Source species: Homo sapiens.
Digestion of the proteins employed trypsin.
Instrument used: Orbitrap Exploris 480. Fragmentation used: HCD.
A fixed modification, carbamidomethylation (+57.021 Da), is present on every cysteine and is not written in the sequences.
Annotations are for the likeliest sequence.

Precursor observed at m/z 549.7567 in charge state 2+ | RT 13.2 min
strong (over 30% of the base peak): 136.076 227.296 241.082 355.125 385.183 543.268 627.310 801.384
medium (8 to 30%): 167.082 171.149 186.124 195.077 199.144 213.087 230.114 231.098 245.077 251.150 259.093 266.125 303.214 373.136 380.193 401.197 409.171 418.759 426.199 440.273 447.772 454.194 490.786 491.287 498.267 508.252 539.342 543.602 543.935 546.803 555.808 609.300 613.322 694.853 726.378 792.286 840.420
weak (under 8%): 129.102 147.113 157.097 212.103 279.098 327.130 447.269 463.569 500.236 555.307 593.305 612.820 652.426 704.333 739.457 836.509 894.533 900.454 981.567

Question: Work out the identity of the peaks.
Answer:
ion	m/z
y3	385.183
y4	498.267
y5	627.310
y6	726.378
y7	840.420
b2	259.093
b3	373.136
b7^2+	426.199
y2-H2O	230.114
y5-H2O	609.300
b2-H2O	241.082
b3-H2O	355.125
b4-H2O	454.194
a2	231.098
EIH internal	380.193
EIHQ internal	508.252

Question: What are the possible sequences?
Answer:
1. EENVEIHQT | near certain, 99%